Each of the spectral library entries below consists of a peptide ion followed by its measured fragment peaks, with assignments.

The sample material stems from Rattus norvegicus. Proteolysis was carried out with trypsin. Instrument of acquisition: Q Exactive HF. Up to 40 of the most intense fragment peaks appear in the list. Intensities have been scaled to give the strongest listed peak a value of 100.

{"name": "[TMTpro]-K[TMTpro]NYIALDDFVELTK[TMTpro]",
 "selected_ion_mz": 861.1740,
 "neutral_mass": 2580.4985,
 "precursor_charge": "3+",
 "mz": [110.0713, 120.0808, 136.0758, 230.1703, 305.2148, 323.2253, 451.3203, 550.3913, 552.3684, 665.4525, 736.4714, 794.4954, 893.5635, 966.5689, 967.4630, 985.4741, 986.6302, 1014.6237, 1037.6010, 1040.6302, 1098.5587, 1098.5668, 1099.7159, 1127.7081, 1169.5944, 1195.5417, 1198.7465, 1211.1924, 1212.6967, 1257.7355, 1311.8295, 1384.7631, 1426.8578, 1454.8101, 1541.8835, 1564.8796, 1660.9548, 1688.9521, 1788.0176, 1917.0638],
 "intensity": [16, 18, 8, 16, 13, 14, 49, 10, 35, 28, 9, 38, 14, 9, 10, 21, 9, 22, 8, 13, 9, 8, 10, 41, 12, 13, 43, 10, 32, 8, 19, 11, 29, 8, 100, 12, 20, 51, 23, 30],
 "annotation": ["", "immonium F", "immonium Y", "", "intact tag", "", "y1+", "", "y2+", "y3+", "", "y4+", "y5+", "", "", "", "a3+", "b3+", "", "y6+", "", "", "a4+", "b4+", "", "", "b5+", "", "", "", "b6+", "", "b7+", "y10+", "b8+", "", "a9+", "b9+", "b10+", "b11+"]}
Reliability: firm, 99%

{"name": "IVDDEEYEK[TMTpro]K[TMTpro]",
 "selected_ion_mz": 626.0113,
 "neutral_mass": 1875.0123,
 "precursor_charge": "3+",
 "mz": [110.0713, 136.0757, 175.1190, 185.1648, 213.1598, 230.1703, 231.0612, 241.0820, 305.2146, 312.1781, 323.2252, 360.1040, 388.2882, 425.2621, 434.2573, 451.3201, 597.3207, 883.6222, 1012.6694, 1019.6066, 1069.6445, 1148.6497, 1156.6755, 1175.7281, 1210.6866, 1277.6918, 1304.7719, 1390.7700, 1392.7212, 1400.7469, 1433.8140, 1489.7271, 1503.7319, 1507.7460, 1548.8408, 1606.8160, 1645.8531, 1663.8677, 1762.9340, 1877.9072],
 "intensity": [44, 27, 27, 100, 23, 17, 11, 12, 16, 17, 42, 13, 11, 15, 29, 32, 30, 27, 34, 34, 27, 20, 34, 55, 15, 16, 35, 12, 16, 12, 24, 12, 20, 57, 24, 11, 13, 76, 17, 12],
 "annotation": ["", "immonium Y", "", "a2+", "b2+", "", "DD internal", "", "intact tag", "", "", "DDE internal", "", "", "", "y1+", "", "y2+", "y3+", "", "", "", "", "y4+", "", "", "y5+", "", "", "", "y6+", "", "", "", "y7+", "", "y8-H2O+", "y8+", "y9+", ""]}
Reliability: firm, 99%

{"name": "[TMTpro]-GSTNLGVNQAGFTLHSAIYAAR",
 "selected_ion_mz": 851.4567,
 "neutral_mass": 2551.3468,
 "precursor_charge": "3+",
 "mz": [110.0712, 120.0808, 175.1189, 243.1088, 451.3199, 480.2567, 550.3160, 593.3411, 664.3577, 708.4034, 749.4482, 751.4099, 777.4429, 817.4368, 834.4644, 888.4683, 905.5392, 933.5331, 1001.5535, 1047.5758, 1102.6017, 1158.6097, 1175.6351, 1229.6479, 1246.6722, 1249.6709, 1286.6685, 1306.6913, 1377.7284, 1487.7653, 1488.7629, 1505.7867, 1541.7838, 1545.7893, 1619.8300, 1775.9209, 2392.2151, 2396.2285, 2535.3345, 2551.3491],
 "intensity": [19, 8, 12, 11, 7, 11, 8, 7, 58, 9, 8, 51, 41, 14, 100, 72, 10, 52, 31, 24, 41, 6, 23, 10, 17, 22, 7, 79, 50, 7, 7, 14, 11, 10, 26, 7, 8, 10, 9, 25],
 "annotation": ["immonium H", "immonium F", "y1+", "NQ internal", "", "y4+", "b3+", "y5+", "b4+", "", "a5+", "y7+", "b5+", "b6-NH3+", "b6+", "y8+", "a7+", "b7+", "y9+", "b8+", "y10+", "b9-NH3+", "b9+", "b10-NH3+", "b10+", "y11+", "b11-NH3+", "y12+", "y13+", "y14-H2O+", "y14-NH3+", "y14+", "", "", "y15+", "y17+", "", "", "", ""]}
Reliability: firm, 99%

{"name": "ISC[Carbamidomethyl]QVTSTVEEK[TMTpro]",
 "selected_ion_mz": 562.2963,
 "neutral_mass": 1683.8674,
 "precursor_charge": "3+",
 "mz": [110.0713, 153.0660, 173.1285, 201.1235, 213.0872, 226.1638, 229.1185, 230.1705, 241.0821, 248.0703, 289.0969, 305.2148, 323.2254, 343.1437, 376.1288, 388.1653, 388.2882, 451.3203, 475.1975, 489.2130, 543.2599, 560.2869, 571.2507, 576.2453, 580.3632, 588.2816, 637.4001, 671.3196, 673.3850, 689.3295, 691.3956, 709.4061, 740.3391, 758.3520, 808.4745, 841.3871, 859.3962, 1066.6367, 1466.8473, 1622.9679],
 "intensity": [13, 6, 14, 17, 6, 6, 6, 12, 10, 6, 16, 22, 18, 7, 16, 8, 16, 100, 16, 18, 5, 9, 5, 9, 66, 20, 9, 11, 8, 16, 26, 77, 9, 5, 10, 14, 7, 5, 9, 10],
 "annotation": ["", "", "a2+", "b2+", "", "y1++", "VE internal", "", "", "SC[Carbamidomethyl] internal", "C[Carbamidomethyl]Q internal", "intact tag", "", "b3-H2O+", "SC[Carbamidomethyl]Q internal", "C[Carbamidomethyl]QV internal", "", "y1+", "SC[Carbamidomethyl]QV internal", "b4+", "", "a5+", "b5-NH3+", "", "y2+", "b5+", "", "b6-H2O+", "", "b6+", "y3-H2O+", "y3+", "", "b7-H2O+", "y4+", "", "b8-H2O+", "", "", ""]}
Reliability: firm, 99%

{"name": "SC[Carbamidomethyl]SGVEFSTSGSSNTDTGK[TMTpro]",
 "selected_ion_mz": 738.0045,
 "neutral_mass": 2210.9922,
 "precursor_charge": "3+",
 "mz": [120.0808, 145.0608, 157.0608, 171.0765, 189.0871, 202.0822, 213.0329, 216.0981, 217.0820, 220.0751, 230.1702, 244.0929, 244.1293, 248.0701, 305.2147, 323.2251, 373.1713, 374.1131, 388.2884, 392.1244, 451.3201, 463.1973, 491.1927, 508.3416, 602.2265, 609.3893, 620.2355, 706.4059, 724.4164, 807.4561, 825.4642, 921.4956, 922.4836, 939.5073, 1008.5235, 1026.6112, 1153.5723, 1902.0908, 2057.2087, 2212.3391],
 "intensity": [8, 7, 8, 8, 9, 6, 8, 7, 7, 8, 10, 11, 7, 26, 8, 9, 9, 14, 6, 11, 35, 13, 10, 100, 8, 77, 8, 18, 58, 16, 22, 10, 7, 8, 12, 10, 7, 6, 39, 34],
 "annotation": ["immonium F", "SG internal", "", "ST-H2O internal", "ST internal", "SN internal", "", "NT internal", "TD internal", "a2+", "", "", "SGV internal", "b2+", "intact tag", "", "SGVE internal", "b4-H2O+", "", "b4+", "y1+", "a5+", "b5+", "y2+", "b6-H2O+", "y3+", "b6+", "y4-H2O+", "y4+", "y5-H2O+", "y5+", "y6-H2O+", "y6-NH3+", "y6+", "y7-H2O+", "", "y9-NH3+", "", "", ""]}
Reliability: firm, 99%